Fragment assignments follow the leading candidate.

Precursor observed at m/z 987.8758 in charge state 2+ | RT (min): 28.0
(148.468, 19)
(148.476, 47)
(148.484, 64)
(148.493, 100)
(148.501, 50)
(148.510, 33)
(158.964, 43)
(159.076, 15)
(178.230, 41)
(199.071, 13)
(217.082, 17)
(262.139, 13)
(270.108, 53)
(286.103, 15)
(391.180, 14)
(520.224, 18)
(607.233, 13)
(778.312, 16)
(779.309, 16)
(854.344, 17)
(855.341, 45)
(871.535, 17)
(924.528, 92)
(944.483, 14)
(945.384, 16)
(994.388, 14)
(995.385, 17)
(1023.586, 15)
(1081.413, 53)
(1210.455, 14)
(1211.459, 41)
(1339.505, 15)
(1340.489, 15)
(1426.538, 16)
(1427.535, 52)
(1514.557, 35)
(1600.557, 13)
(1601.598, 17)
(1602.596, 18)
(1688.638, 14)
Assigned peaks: 159.076 is b2 | 262.139 is y2 | 270.108 is b3-H2O | 391.180 is y3 | 520.224 is y4 | 778.312 is y6 | 779.309 is y6+i | 994.388 is y8 | 995.385 is y8+i | 1081.413 is y9 | 1210.455 is y10 | 1339.505 is y11 | 1426.538 is y12
Proposed peptide: ASESSSSEESSEEEEEDK - 99%
Modified residues: none | Molecular formula: C74H115N19O44 | Theoretical neutral mass: 1973.7345 Da | Mass error: +1.3 ppm | Explained intensity: 24% | Backbone bonds with an ion: 10 of 17 | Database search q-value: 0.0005 | Measured neutral mass: 1973.737 Da | Stretches of unproven order: A1-S2, E3-S6, S11-E12, D17-K18

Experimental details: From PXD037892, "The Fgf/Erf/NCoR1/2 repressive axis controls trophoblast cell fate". Source species: Mus musculus. The sample: strain: TSGFP trophoblast stem cell line; material: trophoblast stem cells; genotype: Tbl1x-3xFlag overexpression; treatment: PD0325901; dose: 3 µM; extract: anti-FLAG co-immunoprecipitation of nuclear extract, on-bead digest; method: Orbitrap Fusion Lumos. Digestion protease: trypsin. Spectra were acquired by HCD fragmentation.